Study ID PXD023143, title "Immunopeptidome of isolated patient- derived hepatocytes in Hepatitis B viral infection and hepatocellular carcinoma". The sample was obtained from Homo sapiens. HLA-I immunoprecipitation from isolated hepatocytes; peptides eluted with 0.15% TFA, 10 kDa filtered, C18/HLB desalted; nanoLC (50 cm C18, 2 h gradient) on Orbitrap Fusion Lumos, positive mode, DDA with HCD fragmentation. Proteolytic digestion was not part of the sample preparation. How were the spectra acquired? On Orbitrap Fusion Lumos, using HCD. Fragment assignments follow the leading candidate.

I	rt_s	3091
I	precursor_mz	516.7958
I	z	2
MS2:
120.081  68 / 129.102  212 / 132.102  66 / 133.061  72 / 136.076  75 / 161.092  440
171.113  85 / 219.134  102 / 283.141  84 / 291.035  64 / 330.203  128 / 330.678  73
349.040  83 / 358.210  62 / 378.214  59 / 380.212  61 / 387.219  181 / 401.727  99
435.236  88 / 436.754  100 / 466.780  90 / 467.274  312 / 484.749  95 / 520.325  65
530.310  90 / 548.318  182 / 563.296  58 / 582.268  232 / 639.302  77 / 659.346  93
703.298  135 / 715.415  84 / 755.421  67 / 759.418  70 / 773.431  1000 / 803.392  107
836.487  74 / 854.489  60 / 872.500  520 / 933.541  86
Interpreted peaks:
* 773.431 = b8
* 872.500 = b9
* 161.092 = y2
* 548.318 = b5
* 387.219 = b8++
* 436.754 = b9++
* 530.310 = b5-H2O
* 435.236 = b4
* 171.113 = int. AV
* 755.421 = b8-H2O
* 520.325 = a5
* 854.489 = b9-H2O
* 378.214 = b8-H2O++
Best hit: IPHSLPGAVAA, 0.90
Elemental formula: C47H77N13O13 | Matched intensity: 52% | Bonds covered: 4 of 10 | Protein's organism: Homo sapiens | Stretches of unproven order: I1-S4, P6-A8